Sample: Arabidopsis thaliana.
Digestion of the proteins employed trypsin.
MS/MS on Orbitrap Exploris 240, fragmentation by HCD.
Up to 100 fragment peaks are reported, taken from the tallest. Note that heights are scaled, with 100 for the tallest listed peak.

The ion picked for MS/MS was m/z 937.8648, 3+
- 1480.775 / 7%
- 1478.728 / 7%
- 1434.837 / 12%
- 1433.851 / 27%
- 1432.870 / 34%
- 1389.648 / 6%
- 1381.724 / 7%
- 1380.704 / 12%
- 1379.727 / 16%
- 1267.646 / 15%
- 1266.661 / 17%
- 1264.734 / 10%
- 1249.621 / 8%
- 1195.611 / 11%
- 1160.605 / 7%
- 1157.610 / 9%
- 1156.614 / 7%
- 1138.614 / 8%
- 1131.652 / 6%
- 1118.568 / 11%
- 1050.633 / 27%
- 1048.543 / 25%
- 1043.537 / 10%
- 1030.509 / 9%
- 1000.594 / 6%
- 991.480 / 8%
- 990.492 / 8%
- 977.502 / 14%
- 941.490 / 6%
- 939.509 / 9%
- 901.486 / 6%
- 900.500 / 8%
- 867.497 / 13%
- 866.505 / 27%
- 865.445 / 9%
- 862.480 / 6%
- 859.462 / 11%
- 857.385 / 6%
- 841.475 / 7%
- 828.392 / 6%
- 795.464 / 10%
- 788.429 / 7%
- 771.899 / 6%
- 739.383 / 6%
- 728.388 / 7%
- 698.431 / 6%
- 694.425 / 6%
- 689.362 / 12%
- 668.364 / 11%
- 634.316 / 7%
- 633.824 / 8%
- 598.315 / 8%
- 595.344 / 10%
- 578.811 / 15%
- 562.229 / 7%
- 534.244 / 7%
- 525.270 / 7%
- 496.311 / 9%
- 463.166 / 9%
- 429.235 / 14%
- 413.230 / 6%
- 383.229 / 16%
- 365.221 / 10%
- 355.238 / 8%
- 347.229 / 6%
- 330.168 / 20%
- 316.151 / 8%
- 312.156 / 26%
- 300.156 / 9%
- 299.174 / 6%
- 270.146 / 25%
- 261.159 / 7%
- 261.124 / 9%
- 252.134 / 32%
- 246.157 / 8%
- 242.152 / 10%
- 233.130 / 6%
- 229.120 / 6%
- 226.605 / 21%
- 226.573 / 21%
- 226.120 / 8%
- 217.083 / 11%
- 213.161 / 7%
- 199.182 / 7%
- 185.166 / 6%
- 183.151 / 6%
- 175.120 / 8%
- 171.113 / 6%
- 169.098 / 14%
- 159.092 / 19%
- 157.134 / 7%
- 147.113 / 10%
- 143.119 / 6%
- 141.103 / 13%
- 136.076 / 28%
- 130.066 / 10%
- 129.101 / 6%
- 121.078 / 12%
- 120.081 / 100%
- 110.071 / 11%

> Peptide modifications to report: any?
Negative.

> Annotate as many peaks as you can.
y1+ 147.11
y3+ 347.23
y5+ 595.34
y6+ 694.43
y7+ 795.46
y8+ 866.51
y10+ 1050.63
y12+ 1264.73
y14+ 1432.87
b3+ 226.12
b10+ 977.50
b11+ 1048.54
b12+ 1195.61
b13+ 1266.66
b14+ 1379.73
y1-H2O+ 129.10
b11-H2O+ 1030.51
internal PAT-H2O 252.13
internal PAT 270.15
internal IPAT 383.23
imm(F) 120.08
imm(Y) 136.08

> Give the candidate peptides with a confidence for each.
AGPSTSSYLLAFAIPATLIAATVFTSIK [very high]

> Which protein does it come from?
HCF153 (At4g31560, A0A178UXQ3), residues 56 to 83; it is shared, with other genes numbering 1.

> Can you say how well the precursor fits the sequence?
Calculated m/z: 937.8563; error: +9.1 ppm.

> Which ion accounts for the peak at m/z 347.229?
m/z 347.229, ion y3+, the last 3 residues (SIK), charge 1+.